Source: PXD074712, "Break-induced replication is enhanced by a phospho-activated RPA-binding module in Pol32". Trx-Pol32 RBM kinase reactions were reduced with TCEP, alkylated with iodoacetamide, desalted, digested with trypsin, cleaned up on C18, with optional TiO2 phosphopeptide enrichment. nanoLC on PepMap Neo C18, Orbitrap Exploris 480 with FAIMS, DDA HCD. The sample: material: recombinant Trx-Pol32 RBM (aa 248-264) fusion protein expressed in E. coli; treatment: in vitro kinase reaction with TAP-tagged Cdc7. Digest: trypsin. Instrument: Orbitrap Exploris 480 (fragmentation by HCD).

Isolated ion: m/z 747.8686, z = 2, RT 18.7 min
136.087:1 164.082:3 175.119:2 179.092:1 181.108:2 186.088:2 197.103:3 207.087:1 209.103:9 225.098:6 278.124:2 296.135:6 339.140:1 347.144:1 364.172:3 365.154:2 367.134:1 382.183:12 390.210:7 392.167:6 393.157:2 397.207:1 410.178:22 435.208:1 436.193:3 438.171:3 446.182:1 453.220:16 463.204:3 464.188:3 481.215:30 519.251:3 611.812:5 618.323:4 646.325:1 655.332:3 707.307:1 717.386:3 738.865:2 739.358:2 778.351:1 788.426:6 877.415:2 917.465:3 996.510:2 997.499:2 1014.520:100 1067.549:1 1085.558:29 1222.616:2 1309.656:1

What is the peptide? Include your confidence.
ANSHAPEAVVEGASR
Chance of being right: 99%

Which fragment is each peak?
[(175.12, "y1+"), (181.11, "int. HA-CO"), (186.09, "b2+"), (197.10, "int. SH-CO"), (207.09, "int. SH-H2O"), (209.10, "int. HA"), (225.10, "int. SH"), (278.12, "int. SHA-H2O"), (296.14, "int. SHA"), (339.14, "int. NSH"), (382.18, "a4+"), (390.21, "y4+"), (392.17, "b4-H2O+"), (397.21, "int. PEAV"), (410.18, "b4+"), (453.22, "a5+"), (463.20, "b5-H2O+"), (464.19, "b5-NH3+"), (481.22, "b5+"), (519.25, "y5+"), (611.81, "y12++"), (618.32, "y6+"), (646.33, "y13-H2O++"), (655.33, "y13++"), (707.31, "b7+"), (717.39, "y7+"), (738.87, "p-H2O++"), (739.36, "p-NH3++"), (778.35, "b8+"), (788.43, "y8+"), (877.42, "b9+"), (917.47, "y9+"), (996.51, "y10-H2O+"), (997.50, "y10-NH3+"), (1014.52, "y10+"), (1067.55, "y11-H2O+"), (1085.56, "y11+"), (1222.62, "y12+"), (1309.66, "y13+")]

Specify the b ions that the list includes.
b2, b4, b5, b7, b8 and b9.

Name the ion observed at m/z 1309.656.
Peak at m/z 1309.656, assigned y13+: the last 13 residues (SHAPEAVVEGASR), charge 1+.

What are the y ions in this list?
y1, y4, y5, y6, y7, y8, y9, y10, y11, y12 and y13.

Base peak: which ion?
At m/z 1014.520: y10+, corresponding to the last 10 residues (PEAVVEGASR), charge 1+.